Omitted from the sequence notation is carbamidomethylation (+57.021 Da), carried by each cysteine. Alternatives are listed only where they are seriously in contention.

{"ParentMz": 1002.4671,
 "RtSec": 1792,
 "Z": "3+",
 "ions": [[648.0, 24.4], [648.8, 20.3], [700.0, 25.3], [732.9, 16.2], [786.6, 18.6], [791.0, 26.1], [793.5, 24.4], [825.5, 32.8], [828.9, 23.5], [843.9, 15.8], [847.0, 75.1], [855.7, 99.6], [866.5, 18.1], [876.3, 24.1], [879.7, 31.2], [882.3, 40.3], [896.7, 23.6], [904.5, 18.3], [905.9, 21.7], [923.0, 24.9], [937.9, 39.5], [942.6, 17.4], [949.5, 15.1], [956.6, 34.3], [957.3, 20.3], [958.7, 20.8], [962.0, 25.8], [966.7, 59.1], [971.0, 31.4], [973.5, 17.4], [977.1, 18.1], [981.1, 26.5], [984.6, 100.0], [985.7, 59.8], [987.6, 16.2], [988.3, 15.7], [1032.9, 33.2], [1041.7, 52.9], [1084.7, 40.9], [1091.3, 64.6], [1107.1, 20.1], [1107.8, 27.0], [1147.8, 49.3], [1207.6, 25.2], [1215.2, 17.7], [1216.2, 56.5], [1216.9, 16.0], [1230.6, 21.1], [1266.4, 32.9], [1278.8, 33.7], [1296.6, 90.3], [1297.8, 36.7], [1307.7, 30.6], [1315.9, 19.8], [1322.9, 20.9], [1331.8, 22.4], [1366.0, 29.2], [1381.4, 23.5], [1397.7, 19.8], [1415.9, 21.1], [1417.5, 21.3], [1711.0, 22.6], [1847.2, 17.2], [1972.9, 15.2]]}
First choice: SQEMVHLVNKEPSETPDQYTTADETR
Assignment confidence: 99%
Molecular formula: C125H197N35O49S | Calculated monoisotopic mass: 3004.3720 Da | Precursor mass error: +2.5 ppm | Share of listed intensity explained: 39% | Backbone bonds with an ion: 13 of 25 | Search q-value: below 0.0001 | Organism: Canis lupus | Measured neutral mass: 3004.379 Da
Fragment annotation:
793.5 → y7
825.5 → b7
855.7 → b15²⁺
956.6 → y8
973.5 → y25³⁺
984.6 → y17²⁺
1041.7 → y18²⁺
1084.7 → y9
1091.3 → y19²⁺
1107.1 → b19²⁺
1147.8 → y20²⁺
1216.2 → y21²⁺
1296.6 → y11
1297.8 → y11 M+1
1366.0 → b24²⁺
1397.7 → y12
1711.0 → y15

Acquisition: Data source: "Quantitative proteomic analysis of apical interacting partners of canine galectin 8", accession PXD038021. The sample material stems from Canis lupus familiaris. Sample conditions: treatment: GST-galectin 8 pull-down; extract: apical biotinylation and two-step affinity purification. The peptides result from digestion with trypsin. The instrument in this experiment was LTQ Orbitrap Elite; ions were fragmented by CID. Fragments were measured at unit resolution, so match them within 0.5 m/z.